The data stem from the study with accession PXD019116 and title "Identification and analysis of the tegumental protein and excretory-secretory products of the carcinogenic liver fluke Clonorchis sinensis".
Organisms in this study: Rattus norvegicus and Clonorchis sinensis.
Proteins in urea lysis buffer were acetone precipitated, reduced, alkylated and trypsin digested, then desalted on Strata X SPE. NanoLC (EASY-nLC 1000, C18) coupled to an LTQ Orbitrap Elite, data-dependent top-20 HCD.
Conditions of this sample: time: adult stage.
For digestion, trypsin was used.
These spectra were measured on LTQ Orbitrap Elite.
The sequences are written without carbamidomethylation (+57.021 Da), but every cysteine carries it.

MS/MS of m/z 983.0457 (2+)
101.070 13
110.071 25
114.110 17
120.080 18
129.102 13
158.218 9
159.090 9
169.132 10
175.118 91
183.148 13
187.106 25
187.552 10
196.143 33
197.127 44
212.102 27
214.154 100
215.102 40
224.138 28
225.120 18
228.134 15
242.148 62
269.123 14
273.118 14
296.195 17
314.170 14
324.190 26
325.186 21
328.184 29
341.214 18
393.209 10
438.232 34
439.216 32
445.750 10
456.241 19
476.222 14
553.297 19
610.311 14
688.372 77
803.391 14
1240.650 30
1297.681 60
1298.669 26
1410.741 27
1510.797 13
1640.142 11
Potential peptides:
1) QLVDVLGPNLIDLVWDR, probability 0.99
Modified residues: none | Elemental formula: C90H145N23O26 | Mass error: +1.9 ppm | Matched intensity: 73% | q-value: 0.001 | Organism: Clonorchis sinensis | Precursor neutral mass: 1964.077 Da | Order taken from the database: Q1-L2, V5-L6, P8-I11, L13-V14, W15-D16
Peaks accounted for:
a1 101.070
Imm-W 159.090
y1 175.118
internal-VD-CO 187.106
internal-PN 212.102
a2 214.154
internal-VD 215.102
b2-H2O 224.138
b2-NH3 225.120
internal-NL 228.134
b2 242.148
internal-GPN 269.123
y2-NH3 273.118
internal-VDV 314.170
b3-NH3 324.190
internal-PNL 325.186
internal-LVD 328.184
b3 341.214
b4-H2O 438.232
b4-NH3 439.216
b4 456.241
y3 476.222
internal-PNLID 553.297
y5 688.372
y6 803.391
y10 1240.650
y11 1297.681